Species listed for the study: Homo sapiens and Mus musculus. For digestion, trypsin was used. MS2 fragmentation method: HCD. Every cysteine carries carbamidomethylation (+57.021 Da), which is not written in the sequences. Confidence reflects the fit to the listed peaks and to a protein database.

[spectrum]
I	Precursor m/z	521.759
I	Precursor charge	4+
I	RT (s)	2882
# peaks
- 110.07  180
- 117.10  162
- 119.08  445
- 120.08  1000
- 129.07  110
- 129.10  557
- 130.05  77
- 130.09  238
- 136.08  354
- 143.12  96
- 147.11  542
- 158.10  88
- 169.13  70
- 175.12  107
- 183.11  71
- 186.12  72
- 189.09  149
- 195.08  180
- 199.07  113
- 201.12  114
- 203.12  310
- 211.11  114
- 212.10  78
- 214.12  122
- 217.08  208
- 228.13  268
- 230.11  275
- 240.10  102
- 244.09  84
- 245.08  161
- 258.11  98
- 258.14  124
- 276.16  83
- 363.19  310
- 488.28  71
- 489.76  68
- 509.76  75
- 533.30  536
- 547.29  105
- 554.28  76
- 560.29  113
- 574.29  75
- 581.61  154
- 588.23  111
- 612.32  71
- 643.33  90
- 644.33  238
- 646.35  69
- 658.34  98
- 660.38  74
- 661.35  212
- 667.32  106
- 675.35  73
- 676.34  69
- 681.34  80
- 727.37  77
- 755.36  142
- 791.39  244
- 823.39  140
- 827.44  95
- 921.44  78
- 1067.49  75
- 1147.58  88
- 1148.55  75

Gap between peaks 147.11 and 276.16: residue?
A gap of 129.05 fits glutamate (E), residue mass 129.04.

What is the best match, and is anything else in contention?
VQEQELKYEFEQGLSEK
How sure: secure
Other contenders: none close

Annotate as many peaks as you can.
147.11 y1 +K, 276.16 y2 +E, 363.19 y3 +S, 533.30 y5 +GL, 661.35 y6 +Q, 228.13 b2 +VQ, 727.37 b6, 509.76 b8^2 +KY, 1147.58 b9 +E, 574.29 b9^2, 129.10 y1-H2O, 130.09 y1-NH3, 258.14 y2-H2O, 643.33 y6-H2O, 644.33 y6-NH3, 791.39 y13-H2O^2, 211.11 b2-NH3, 183.11 internal LS-H2O, 189.09 internal SE-CO, 199.07 internal SE-H2O, 201.12 internal LS, 217.08 internal SE, 230.11 internal QE-CO, 240.10 internal QE-H2O, 258.11 internal QE, 120.08 imm. F, 136.08 imm. Y

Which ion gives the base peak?
The m/z 120.08 peak is imm. F, meaning the immonium ion of phenylalanine.

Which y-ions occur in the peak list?
y1, y2, y3, y5 and y6.

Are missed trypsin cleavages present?
Yes; the enzyme missed 1, after K7.